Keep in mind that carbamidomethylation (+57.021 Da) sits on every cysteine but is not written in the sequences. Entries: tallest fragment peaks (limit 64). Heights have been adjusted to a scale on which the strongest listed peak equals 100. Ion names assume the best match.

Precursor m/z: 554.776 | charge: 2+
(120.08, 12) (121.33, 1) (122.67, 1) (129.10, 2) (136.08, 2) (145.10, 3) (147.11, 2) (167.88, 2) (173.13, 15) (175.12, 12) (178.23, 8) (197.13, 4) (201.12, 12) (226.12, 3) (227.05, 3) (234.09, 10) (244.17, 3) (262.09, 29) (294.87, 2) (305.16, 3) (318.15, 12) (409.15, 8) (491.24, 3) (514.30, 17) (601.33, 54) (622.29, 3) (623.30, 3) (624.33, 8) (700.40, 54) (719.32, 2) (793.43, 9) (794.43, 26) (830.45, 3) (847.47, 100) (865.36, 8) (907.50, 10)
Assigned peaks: 175.12 -> y1 +R | 514.30 -> y4 +PLE | 601.33 -> y5 +S | 700.40 -> y6 +V | 847.47 -> y7 +F | 262.09 -> b2 +TC | 409.15 -> b3 +F | 830.45 -> y7-NH3 | 234.09 -> a2 | 120.08 -> imm. F
Likeliest peptide: TCFVSPLER (very strong, 99%)
Modifications: only the fixed ones
Elemental formula: C48H77N13O15S
Calculated mass: 1107.5383 Da
Intensity explained: 66%
Bond coverage: 5 of 8
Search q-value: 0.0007
Source protein: Actin-related protein 10 (LOC113499376, A0A7E5W4U8)
Location: 200-208

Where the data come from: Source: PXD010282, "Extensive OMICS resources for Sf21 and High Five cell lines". Organisms in this study: Spodoptera frugiperda and Trichoplusia ni. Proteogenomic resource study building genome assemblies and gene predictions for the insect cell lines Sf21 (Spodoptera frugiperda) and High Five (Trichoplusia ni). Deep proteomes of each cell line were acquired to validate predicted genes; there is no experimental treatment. Recorded for this sample: strain: High Five; material: cells; extract: tryptic peptides, high pH reversed-phase prefractionated; method: MaxQuant Andromeda peak list, HCD FTMS. The peptides come from proteins digested with trypsin. These are deconvoluted peaks, so an ion of higher charge, the precursor included, can appear at its 1+ m/z.